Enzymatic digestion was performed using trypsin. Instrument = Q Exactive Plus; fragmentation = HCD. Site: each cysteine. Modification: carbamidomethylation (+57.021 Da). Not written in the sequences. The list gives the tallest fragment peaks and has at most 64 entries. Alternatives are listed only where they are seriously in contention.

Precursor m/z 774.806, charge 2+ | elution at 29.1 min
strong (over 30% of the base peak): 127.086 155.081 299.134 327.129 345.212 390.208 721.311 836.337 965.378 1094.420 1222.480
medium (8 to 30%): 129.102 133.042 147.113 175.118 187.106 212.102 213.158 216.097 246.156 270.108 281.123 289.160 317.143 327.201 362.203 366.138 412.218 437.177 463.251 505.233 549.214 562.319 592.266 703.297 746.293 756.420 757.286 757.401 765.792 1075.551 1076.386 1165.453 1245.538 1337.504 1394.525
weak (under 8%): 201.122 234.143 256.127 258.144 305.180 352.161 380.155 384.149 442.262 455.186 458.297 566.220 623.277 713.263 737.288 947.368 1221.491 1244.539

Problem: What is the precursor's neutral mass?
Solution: 1547.597 Da, i.e. (m/z − 1.00728) × 2.

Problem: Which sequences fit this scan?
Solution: GPGDGAEEDESN(+0.98)TGGR
Confidence: 99%

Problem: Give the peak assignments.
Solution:
a2: 127.09
b2: 155.08
y1: 175.12
b3: 212.10
internal-TGG: 216.10
internal-PGD: 270.11
y3: 289.16
a4: 299.13
b4: 327.13
b5-H2O: 366.14
b5: 384.15
y4: 390.21
b6-H2O: 437.18
b6: 455.19
y5: 505.23
b7-H2O: 566.22
y6: 592.27
y7-H2O: 703.30
y7: 721.31
y15-H2O²⁺: 737.29
y15²⁺: 746.29
parent-H2O²⁺: 765.79
y8: 836.34
y9-H2O: 947.37
y9: 965.38
y10: 1094.42
y11: 1165.45
y12: 1222.48
y13: 1337.50
y14: 1394.53

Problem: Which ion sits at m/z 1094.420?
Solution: That peak, m/z 1094.420, is y10: the last 10 residues (EEDESNTGGR), charge 1+.

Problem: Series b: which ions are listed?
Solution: b2, b3, b4, b5 and b6.